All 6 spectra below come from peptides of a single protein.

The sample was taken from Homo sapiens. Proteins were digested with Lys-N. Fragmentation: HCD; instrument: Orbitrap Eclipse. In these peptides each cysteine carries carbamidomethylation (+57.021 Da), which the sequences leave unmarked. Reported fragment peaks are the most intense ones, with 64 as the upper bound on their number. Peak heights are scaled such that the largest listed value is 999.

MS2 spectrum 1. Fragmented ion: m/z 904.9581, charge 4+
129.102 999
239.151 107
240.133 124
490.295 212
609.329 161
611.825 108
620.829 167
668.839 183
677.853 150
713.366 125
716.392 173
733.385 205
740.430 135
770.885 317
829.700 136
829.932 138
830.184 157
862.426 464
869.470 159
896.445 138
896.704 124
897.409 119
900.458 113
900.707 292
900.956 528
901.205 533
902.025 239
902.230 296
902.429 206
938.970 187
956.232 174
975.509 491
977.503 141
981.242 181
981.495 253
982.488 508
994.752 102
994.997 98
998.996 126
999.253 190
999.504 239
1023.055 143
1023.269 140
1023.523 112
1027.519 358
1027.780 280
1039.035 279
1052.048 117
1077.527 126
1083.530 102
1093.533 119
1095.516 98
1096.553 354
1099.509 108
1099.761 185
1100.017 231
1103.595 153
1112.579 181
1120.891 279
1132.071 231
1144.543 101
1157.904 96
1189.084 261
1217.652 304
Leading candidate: KQLQELEDKQNADISAMQDTINKLENELRTT
Match confidence: almost certain
Lower-ranked matches: none
Fragment ions:
mz,ion
490.30,y4
733.39,y6
862.43,y7
975.51,y8
1103.60,y9
1217.65,y10
609.33,y10++
716.39,y12++
938.97,y16++
982.49,y17++
1039.04,y18++
1096.55,y19++
1132.07,y20++
1189.08,y21++
1120.89,y29+++
740.43,b6
869.47,b7
1112.58,b9
620.83,b10++
677.85,b11++
713.37,b12++
770.89,b13++
1093.53,b19++
239.15,b2-H2O
240.13,b2-NH3
611.83,b10-H2O++
668.84,b11-H2O++
900.46,parent-H2O++++
900.71,parent-NH3++++
900.96,parent-NH3++++ iso1
901.21,parent-NH3++++ iso2

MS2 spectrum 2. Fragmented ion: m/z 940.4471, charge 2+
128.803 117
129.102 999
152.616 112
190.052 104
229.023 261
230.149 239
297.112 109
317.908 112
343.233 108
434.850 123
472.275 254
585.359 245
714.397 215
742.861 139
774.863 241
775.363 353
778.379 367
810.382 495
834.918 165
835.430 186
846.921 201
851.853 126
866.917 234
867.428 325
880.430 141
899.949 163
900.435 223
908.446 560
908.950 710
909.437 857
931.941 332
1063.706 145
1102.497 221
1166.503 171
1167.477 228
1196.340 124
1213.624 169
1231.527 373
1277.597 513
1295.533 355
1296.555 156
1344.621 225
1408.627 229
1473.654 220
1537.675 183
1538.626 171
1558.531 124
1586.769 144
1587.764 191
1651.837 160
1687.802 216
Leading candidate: KTLEIEACRGM(ox)NEALE
Match confidence: almost certain
Lower-ranked matches: none
Fragment ions:
mz,ion
1166.50,y10
1295.53,y11
1408.63,y12
1537.68,y13
230.15,b2
343.23,b3
472.28,b4
585.36,b5
714.40,b6
774.86,b13++
810.38,b14++
866.92,b15++
1102.50,y10-CH4SO
1231.53,y11-CH4SO
1344.62,y12-CH4SO
1473.65,y13-CH4SO
1687.80,y15-CH4SO
908.45,parent-CH4SO++
931.94,parent-NH3++
775.36,b13++ iso1
908.95,parent-CH4SO++ iso1

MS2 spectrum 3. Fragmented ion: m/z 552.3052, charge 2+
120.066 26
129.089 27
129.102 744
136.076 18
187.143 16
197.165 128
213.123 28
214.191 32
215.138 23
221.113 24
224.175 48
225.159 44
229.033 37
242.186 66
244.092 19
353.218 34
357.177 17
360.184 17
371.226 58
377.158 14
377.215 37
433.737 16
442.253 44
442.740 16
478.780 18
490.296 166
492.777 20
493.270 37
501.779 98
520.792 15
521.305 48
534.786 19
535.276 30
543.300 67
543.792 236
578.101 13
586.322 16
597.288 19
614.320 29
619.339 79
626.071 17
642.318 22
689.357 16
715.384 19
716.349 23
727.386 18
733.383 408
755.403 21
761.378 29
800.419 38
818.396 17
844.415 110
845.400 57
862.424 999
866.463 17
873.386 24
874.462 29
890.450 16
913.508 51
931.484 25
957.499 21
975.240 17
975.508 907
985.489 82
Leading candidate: KLENELRTT
Match confidence: almost certain
Lower-ranked matches: none
Fragment ions:
mz,ion
120.07,y1
221.11,y2
377.22,y3
490.30,y4
619.34,y5
733.38,y6
862.42,y7
975.51,y8
242.19,b2
371.23,b3
614.32,b5
442.25,b7++
492.78,b8++
360.18,y3-NH3
716.35,y6-NH3
844.42,y7-H2O
845.40,y7-NH3
957.50,y8-H2O
224.18,b2-H2O
225.16,b2-NH3
353.22,b3-H2O
597.29,b5-NH3
866.46,b7-NH3
433.74,b7-NH3++
214.19,a2
586.32,a5
543.30,parent-H2O++
543.79,parent-NH3++
244.09,internal EN
357.18,internal LEN

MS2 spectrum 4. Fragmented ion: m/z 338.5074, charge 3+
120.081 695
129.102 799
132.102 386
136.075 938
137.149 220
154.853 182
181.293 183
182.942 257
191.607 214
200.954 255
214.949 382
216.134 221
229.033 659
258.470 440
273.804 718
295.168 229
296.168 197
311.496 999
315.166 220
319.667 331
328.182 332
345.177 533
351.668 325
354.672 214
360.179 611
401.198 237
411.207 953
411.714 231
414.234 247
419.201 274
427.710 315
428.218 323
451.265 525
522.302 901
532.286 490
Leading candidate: KSEM(ox)ARYL
Match confidence: almost certain
Lower-ranked matches: none
Fragment ions:
mz,ion
132.10,y1
295.17,y2
451.27,y3
522.30,y4
216.13,b2
345.18,b3
360.18,b6++
428.22,b4-CH4SO
351.67,b6-NH3++
136.08,immonium Y

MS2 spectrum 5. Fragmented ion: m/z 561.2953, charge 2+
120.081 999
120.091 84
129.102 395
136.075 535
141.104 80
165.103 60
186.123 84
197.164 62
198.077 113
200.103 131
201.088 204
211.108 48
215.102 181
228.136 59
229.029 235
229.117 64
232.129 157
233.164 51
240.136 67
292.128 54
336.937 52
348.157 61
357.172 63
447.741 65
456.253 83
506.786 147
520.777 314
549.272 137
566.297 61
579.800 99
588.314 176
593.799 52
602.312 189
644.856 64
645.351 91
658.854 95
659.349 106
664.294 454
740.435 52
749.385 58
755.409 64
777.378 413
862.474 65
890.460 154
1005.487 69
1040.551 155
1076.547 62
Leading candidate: KEYQDLLNV
Match confidence: almost certain
Lower-ranked matches: none
Fragment ions:
mz,ion
232.13,y2
549.27,b4
664.29,b5
777.38,b6
890.46,b7
215.10,y2-NH3
240.14,b2-H2O
749.39,a6
136.08,immonium Y

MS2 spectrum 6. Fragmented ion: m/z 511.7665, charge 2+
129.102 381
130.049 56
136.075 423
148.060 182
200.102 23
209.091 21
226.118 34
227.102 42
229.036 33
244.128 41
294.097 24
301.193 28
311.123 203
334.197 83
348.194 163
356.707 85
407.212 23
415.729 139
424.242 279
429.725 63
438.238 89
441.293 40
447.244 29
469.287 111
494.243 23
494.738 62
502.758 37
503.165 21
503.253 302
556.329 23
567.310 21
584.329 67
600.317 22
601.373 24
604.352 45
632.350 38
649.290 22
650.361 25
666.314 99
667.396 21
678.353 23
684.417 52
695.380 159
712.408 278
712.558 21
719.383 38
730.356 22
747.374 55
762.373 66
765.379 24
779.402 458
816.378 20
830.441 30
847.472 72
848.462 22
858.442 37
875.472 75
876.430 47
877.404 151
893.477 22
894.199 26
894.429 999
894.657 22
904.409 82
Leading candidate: KDIRAQYE
Match confidence: almost certain
Lower-ranked matches: none
Fragment ions:
mz,ion
148.06,y1
311.12,y2
666.31,y5
779.40,y6
894.43,y7
244.13,b2
712.41,b6
356.71,b6++
875.47,b7
438.24,b7++
130.05,y1-H2O
649.29,y5-NH3
762.37,y6-NH3
877.40,y7-NH3
226.12,b2-H2O
227.10,b2-NH3
695.38,b6-NH3
348.19,b6-NH3++
858.44,b7-NH3
429.73,b7-NH3++
684.42,a6
847.47,a7
502.76,parent-H2O++
503.25,parent-NH3++
200.10,internal AQ
469.29,internal IRAQ
136.08,immonium Y

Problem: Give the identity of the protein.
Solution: Neurofilament light polypeptide (NEFL, P07196).

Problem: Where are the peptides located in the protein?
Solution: KDIRAQYE (259-266), KTLEIEACRGMNEALE (315-330), KQLQELEDKQNADISAMQDTINKLENELRTT (331-361), KLENELRTT (353-361), KSEMARYL (362-369), KEYQDLLNV (370-378).

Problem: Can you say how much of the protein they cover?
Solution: 72 of 543 residues; coverage 13%.